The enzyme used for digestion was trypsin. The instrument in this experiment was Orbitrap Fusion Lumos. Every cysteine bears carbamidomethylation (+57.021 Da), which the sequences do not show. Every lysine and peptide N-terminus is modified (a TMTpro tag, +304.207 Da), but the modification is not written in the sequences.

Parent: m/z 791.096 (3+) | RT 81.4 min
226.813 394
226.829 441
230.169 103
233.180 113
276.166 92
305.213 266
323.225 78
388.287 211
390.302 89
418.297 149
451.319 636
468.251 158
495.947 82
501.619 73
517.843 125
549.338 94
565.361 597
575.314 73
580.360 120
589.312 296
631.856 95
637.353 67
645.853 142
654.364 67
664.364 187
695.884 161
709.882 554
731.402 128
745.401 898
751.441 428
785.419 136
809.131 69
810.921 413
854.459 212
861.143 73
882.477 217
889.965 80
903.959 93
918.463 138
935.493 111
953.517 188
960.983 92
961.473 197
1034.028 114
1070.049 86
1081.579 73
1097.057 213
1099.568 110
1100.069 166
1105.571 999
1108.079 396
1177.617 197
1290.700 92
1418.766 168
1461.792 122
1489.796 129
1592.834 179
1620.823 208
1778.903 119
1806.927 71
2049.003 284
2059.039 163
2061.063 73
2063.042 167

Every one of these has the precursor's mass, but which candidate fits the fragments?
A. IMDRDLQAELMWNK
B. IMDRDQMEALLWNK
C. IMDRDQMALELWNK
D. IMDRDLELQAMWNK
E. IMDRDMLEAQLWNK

Result: D, IMDRDLELQAMWNK.

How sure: confident, 99%
Marked peaks:
  745.401 b10++
  451.319 y1
  565.361 y2
  709.882 b9++
  751.441 y3
  810.921 b11++
  589.312 b7++
  305.213 cleaved tag
  882.477 y4
  854.459 y11++
  1620.823 b11
  1177.617 b7
  953.517 y5
  664.364 b3
  1592.834 a11
  1418.766 b9
  468.251 b5++
  418.297 b1
  645.853 b8++
  918.463 b5-NH3
  785.419 prec-NH3+++
  1489.796 b10
  1461.792 a10
  935.493 b5
  549.338 b2
  903.959 b12++
  960.983 b13++
  1290.700 b8
  390.302 a1
  1081.579 y6
  1806.927 b12